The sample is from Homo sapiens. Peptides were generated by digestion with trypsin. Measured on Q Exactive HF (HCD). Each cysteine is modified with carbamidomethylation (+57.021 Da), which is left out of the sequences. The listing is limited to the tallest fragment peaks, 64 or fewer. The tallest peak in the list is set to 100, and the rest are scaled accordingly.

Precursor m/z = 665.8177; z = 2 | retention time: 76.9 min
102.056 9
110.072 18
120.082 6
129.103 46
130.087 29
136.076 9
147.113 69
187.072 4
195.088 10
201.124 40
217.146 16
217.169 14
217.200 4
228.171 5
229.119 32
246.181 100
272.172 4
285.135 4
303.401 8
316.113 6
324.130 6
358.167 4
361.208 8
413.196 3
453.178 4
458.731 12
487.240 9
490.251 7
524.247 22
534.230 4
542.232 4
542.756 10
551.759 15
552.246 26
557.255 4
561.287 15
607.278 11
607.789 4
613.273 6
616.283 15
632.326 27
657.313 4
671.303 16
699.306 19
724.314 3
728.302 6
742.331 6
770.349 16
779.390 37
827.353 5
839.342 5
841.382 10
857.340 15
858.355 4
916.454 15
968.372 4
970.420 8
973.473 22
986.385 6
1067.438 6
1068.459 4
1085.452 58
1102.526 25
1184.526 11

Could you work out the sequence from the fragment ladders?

The 2+ precursor at m/z 665.8177 corresponds to a neutral mass of 1329.621 Da.

y series, read from the C-terminus, beginning at water plus a proton (19.018):
y1 147.113: +128.095 = K
y2 246.181: +99.068 = V
y3 361.208: +115.027 = D
y4 490.251: +129.043 = E
y5 561.287: +71.036 = A
y6 632.326: +71.039 = A
y7 779.390: +147.064 = F
y8 916.454: +137.064 = H
y9 973.473: +57.019 = G
y10 1102.526: +129.053 = E
Gap from the last y ion to MH+: 228.10 = a mass that would fit D + L/I, or E + V, or M + P, or N + N

From the N-terminus, the b series, with one proton (1.007) as its origin:
b2 229.119: +228.112 = a mass that would fit D + L/I, or E + V, or M + P
b3 358.167: +129.048 = E
b5 552.246: +194.079 = a mass that would fit G + H
b6 699.306: +147.060 = F
b7 770.349: +71.043 = A
b8 841.382: +71.033 = A
b9 970.420: +129.038 = E
b10 1085.452: +115.032 = D
b11 1184.526: +99.074 = V
Final b -> MH+ less water: 128.09 = K

Together the steps give (228.112 Da)EGHFAAEDVK, with each open stretch written as its mass.

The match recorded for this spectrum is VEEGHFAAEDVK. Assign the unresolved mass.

228.112: VE, 228.111 by calculation
Peptide mass: 1329.620 Da (calculated).

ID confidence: 99%
Explained peaks: {"102.056": "E immonium", "110.072": "H immonium", "120.082": "F immonium", "129.103": "y1-H2O", "130.087": "y1-NH3", "147.113": "y1", "187.072": "EG internal", "195.088": "GH internal", "201.124": "a2", "228.171": "y2-H2O", "229.119": "b2", "246.181": "y2", "285.135": "HF internal", "316.113": "EEG internal", "324.130": "EGH internal", "358.167": "b3", "361.208": "y3", "413.196": "GHFA internal", "458.731": "y8++", "487.240": "y9++", "490.251": "y4", "524.247": "a5", "534.230": "b5-H2O", "542.756": "y10-H2O++", "551.759": "y10++", "552.246": "b5", "561.287": "y5", "607.278": "y11-H2O++", "616.283": "y11++", "632.326": "y6", "657.313": "precursor-NH3++", "699.306": "b6", "770.349": "b7", "779.390": "y7", "841.382": "b8", "916.454": "y8", "970.420": "b9", "973.473": "y9", "1067.438": "b10-H2O", "1085.452": "b10", "1102.526": "y10", "1184.526": "b11"}